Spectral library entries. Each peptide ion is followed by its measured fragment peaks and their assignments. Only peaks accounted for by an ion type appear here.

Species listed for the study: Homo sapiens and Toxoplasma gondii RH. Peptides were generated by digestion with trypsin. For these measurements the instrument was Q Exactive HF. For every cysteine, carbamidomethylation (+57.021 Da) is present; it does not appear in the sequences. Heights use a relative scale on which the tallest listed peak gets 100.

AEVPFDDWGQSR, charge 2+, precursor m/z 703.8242
(120.081,2) (imm. F)
(173.093,2) (a2)
(175.120,3) (y1)
(201.088,6) (b2)
(217.134,3) (PF-CO internal)
(245.129,1) (PF internal)
(447.232,5) (y4)
(475.183,4) (PFDD internal)
(554.247,12) (y9++)
(616.289,2) (y5-NH3)
(633.312,27) (y5)
(748.339,17) (y6)
(863.365,37) (y7)
(1010.430,46) (y8)
(1089.471,8) (y9-H2O)
(1107.489,100) (y9)
Est. probability: 99%